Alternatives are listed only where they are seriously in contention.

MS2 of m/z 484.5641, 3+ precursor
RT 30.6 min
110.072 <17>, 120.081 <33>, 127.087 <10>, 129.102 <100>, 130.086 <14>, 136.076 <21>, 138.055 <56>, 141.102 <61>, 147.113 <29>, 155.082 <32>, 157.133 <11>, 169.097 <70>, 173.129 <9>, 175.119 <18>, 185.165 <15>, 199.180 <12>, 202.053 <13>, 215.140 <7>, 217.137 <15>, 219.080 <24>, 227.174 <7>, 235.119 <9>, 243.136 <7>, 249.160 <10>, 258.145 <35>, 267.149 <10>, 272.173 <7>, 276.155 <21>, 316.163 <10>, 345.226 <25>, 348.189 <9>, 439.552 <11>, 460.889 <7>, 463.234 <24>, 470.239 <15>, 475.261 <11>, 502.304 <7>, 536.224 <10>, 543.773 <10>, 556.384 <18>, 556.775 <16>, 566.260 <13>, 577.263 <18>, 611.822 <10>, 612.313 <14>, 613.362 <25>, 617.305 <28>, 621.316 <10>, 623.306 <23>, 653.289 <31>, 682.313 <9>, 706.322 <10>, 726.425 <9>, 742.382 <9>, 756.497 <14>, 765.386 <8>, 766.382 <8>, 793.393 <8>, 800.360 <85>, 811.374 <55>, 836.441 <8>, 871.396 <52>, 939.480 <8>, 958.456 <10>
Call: AM[Oxidation]FFKPHWDEK
Probability: 99%
Chemical formula: C69H94N16O17S
Monoisotopic mass: 1450.6704 Da
Precursor error: +0.1 ppm
Share of listed intensity explained: 41%
Cleavages seen: 8 of 10
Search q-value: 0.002
Protein match: Serpin H1 (Serpinh1, P19324)
Protein's organism: Mus musculus
Peptide ends: one end was not made by the enzyme
Residues whose order the peaks leave open: P6-H7, W8-D9
Annotated peaks:
129.102: y1-H2O
811.374: y6
258.145: y2-H2O
120.081: F immonium
155.082: b2-CH4SO
653.289: b10++
147.113: y1
617.305: y9++
219.080: b2
463.234: precursor-CH4SO+++
623.306: b5-H2O
276.155: y2
577.263: y4
110.072: H immonium
470.239: y7++
130.086: y1-NH3
543.773: y8++
536.224: int PHWD
682.313: y10-NH3++
460.889: y10+++

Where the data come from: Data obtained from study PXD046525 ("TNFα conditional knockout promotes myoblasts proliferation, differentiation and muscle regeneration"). Sampled organism(s): Mus musculus. Conditions of this sample: material: primary myoblasts; genotype: floxed control (Tnf flox); time: 2 days differentiation; extract: nuclear protein fraction. Enzyme used for proteolysis: trypsin. Recorded with HCD fragmentation (instrument: Orbitrap Exploris 480).